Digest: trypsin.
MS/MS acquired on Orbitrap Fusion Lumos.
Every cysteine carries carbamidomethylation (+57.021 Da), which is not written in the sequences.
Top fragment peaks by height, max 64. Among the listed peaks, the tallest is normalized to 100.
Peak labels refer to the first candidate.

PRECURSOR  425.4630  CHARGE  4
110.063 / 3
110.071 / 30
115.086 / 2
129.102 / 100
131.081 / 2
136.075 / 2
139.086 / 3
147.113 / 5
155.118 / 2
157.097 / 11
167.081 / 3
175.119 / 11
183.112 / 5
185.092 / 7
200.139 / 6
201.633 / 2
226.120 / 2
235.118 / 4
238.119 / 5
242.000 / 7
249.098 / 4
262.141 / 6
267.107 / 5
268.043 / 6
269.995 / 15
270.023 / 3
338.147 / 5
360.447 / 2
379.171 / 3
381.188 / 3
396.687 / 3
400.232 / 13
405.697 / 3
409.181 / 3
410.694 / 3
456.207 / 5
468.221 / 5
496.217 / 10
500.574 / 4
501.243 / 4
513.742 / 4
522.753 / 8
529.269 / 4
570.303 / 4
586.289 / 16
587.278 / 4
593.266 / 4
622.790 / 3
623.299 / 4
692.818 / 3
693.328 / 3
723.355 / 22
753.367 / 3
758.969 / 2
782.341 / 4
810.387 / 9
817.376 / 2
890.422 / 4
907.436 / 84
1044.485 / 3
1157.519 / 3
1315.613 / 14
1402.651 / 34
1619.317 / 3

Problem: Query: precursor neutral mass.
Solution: Multiplying (m/z − 1.00728) by 4 gives a neutral mass of 1697.823 Da.

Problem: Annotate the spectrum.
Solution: 175.119: y1 +R | 400.232: y4 +GPA | 529.269: y5 +E | 586.289: y6 +G | 723.355: y7 +H | 810.387: y8 +S | 405.697: y8++ | 907.436: y9 +P | 1044.485: y10 +H | 522.753: y10++ | 587.278: y11++ +E | 622.790: y12++ +A | 1315.613: y13 +A | 1402.651: y14 +S | 468.221: y14+++ | 500.574: y15+++ +P | 200.139: b2 +AK | 396.687: y8-H2O++ | 890.422: y9-NH3 | 513.742: y10-H2O++ | 692.818: y14-H2O++ | 183.112: b2-NH3 | 157.097: int(PS-CO) | 167.081: int(PS-H2O) | 185.092: int(PS) | 226.120: int(GPA) | 235.118: int(HP) | 249.098: int(EH-H2O) | 267.107: int(EH) | 338.147: int(AEH) | 379.171: int(PSHG) | 409.181: int(AAEH) | 456.207: int(PSAAE) | 593.266: int(PSAAEH) | 110.071: H immonium

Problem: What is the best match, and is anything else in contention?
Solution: AKPSAAEHPSHGEGPAR
Estimated confidence: 99%